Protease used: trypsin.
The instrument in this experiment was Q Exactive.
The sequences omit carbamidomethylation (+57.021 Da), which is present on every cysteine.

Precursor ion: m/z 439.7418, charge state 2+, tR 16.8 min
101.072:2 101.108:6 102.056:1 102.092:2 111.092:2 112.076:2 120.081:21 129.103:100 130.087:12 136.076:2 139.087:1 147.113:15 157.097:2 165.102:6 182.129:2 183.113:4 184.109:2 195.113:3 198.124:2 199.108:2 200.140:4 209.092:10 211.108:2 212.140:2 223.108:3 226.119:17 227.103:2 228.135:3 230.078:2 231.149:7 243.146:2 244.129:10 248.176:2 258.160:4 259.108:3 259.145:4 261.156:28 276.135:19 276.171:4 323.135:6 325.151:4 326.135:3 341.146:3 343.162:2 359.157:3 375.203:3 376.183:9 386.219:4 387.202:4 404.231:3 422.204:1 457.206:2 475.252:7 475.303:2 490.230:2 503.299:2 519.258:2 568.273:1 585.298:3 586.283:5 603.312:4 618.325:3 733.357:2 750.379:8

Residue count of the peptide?
Number of residues: 7.

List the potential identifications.
KFQVDNK - 99%

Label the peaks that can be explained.
immonium Q 101.072 | a1 101.108 | immonium F 120.081 | y1-H2O 129.103 | y1-NH3 130.087 | y1 147.113 | int QV-CO 200.140 | int QV 228.135 | int DN 230.078 | b4-H2O²⁺ 243.146 | y2-NH3 244.129 | a2 248.176 | b2-H2O 258.160 | b2-NH3 259.145 | y2 261.156 | int FQ 276.135 | b2 276.171 | int QVD 343.162 | y3-NH3 359.157 | int FQV 375.203 | y3 376.183 | b3-H2O 386.219 | b3-NH3 387.202 | b3 404.231 | int QVDN 457.206 | y4 475.252 | a4 475.303 | int FQVD 490.230 | b4 503.299 | y5-H2O 585.298 | y5-NH3 586.283 | y5 603.312 | b5 618.325 | y6-NH3 733.357 | y6 750.379

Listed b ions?
b2, b3, b4 and b5.